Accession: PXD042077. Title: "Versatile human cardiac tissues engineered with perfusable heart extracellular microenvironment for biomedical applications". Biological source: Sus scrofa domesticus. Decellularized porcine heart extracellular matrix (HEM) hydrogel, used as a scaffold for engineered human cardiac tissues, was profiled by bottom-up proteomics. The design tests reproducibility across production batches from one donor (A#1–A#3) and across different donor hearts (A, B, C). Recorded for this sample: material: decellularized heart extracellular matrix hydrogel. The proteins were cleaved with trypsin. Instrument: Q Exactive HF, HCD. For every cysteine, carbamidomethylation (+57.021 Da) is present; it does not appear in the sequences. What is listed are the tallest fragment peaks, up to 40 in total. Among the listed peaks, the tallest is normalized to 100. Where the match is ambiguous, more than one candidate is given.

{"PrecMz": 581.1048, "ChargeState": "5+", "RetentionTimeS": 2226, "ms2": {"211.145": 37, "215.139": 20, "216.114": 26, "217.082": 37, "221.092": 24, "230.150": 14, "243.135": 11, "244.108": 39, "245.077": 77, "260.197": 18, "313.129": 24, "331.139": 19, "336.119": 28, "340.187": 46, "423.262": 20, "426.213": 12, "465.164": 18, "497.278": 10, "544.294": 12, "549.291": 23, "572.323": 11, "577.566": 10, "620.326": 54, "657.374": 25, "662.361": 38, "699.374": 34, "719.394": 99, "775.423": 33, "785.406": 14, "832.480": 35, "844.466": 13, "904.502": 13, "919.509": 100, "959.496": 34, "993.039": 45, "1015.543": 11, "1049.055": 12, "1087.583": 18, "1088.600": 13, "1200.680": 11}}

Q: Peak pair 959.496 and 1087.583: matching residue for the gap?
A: Gap: 128.087 | Match: lysine (K) | Residue mass: 128.095

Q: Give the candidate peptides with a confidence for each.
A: GYDEIPLEPTDKTEILKDGNHLYLK
Posterior probability: 99%

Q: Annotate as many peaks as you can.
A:
y2	260.197
y3	423.262
y7	844.466
y8	959.496
y9	1087.583
y9++	544.294
y10	1200.680
y11++	657.374
y17++	993.039
y17+++	662.361
y20+++	775.423
b2	221.092
b3	336.119
b4	465.164
y18-NH3++	1049.055
int. EIP	340.187
Apparently also in the isolation window: GWSIVASDVTK, 2+, precursor 581.81. Ions: b2 244.108, b3 331.139, y5 549.291, y6 620.326, y7 719.394, y8 832.480, y9 919.509